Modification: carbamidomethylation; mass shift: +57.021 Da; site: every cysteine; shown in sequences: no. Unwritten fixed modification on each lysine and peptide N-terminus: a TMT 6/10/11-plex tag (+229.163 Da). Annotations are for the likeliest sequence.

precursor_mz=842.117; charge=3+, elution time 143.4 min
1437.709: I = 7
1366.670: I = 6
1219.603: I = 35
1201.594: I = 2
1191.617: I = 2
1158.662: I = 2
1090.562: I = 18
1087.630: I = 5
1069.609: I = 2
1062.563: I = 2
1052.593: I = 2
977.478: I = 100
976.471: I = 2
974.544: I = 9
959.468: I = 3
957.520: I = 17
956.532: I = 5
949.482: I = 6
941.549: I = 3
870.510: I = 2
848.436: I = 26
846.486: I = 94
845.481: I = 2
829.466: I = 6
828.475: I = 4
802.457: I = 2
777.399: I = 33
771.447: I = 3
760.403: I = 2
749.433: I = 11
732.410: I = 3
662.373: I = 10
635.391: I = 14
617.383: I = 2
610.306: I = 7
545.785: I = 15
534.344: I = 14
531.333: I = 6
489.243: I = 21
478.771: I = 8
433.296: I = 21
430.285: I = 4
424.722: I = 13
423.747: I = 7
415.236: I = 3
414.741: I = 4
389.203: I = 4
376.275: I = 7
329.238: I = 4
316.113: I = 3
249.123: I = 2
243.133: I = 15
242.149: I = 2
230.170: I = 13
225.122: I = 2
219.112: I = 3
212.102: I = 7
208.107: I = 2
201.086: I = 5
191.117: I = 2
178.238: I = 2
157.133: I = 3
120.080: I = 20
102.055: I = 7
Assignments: y1 +K (376.275) | y2 +G (433.296) | y3 +T (534.344) | y4 +T (635.391) | y5 +N (749.433) | y6 +P (846.486) | y6++ (423.747) | y7 +Q (974.544) | y8 +I (1087.630) | y9 +A (1158.662) | b1 +V (329.238) | b2 +T (430.285) | b3 +T (531.333) | b4 +M (662.373) | b5 +D (777.399) | b6 +A (848.436) | b7 +E (977.478) | b8 +L (1090.562) | b9 +E (1219.603) | b10 +F (1366.670) | b11 +A (1437.709) | y4-H2O (617.383) | y5-NH3 (732.410) | y6-H2O (828.475) | y6-NH3 (829.466) | y6-H2O++ (414.741) | y6-NH3++ (415.236) | y7-H2O (956.532) | y7-NH3 (957.520) | y7-H2O++ (478.771) | y8-H2O (1069.609) | b7-H2O (959.468) | b9-H2O (1201.594) | a7 (949.482) | a8 (1062.563) | a9 (1191.617) | internal-FA-CO (191.117) | internal-AE (201.086) | internal-PN (212.102) | internal-FA (219.112) | internal-EL-H2O (225.122) | internal-IQ (242.149) | internal-EL (243.133) | internal-DAE (316.113) | immonium E (102.055) | immonium F (120.080) | tag ion (230.170)
Putative peptide: VTTMDAELEFAIQPNTTGK, probability 0.99
Modified residues: only the fixed ones
Chemical formula: C105[13C]8H184N24[15N]2O36S
Monoisotopic mass: 2523.3296 Da
Explained intensity: 87%
Precursor neutral mass: 2523.329 Da
Order not fixed by the main ion series: none

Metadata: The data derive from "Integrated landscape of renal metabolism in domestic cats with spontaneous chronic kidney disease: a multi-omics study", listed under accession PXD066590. The sample derives from Felis catus. Recorded for this sample: material: kidney cortex. Proteins were cut into peptides with trypsin. MS used: Orbitrap Fusion Lumos.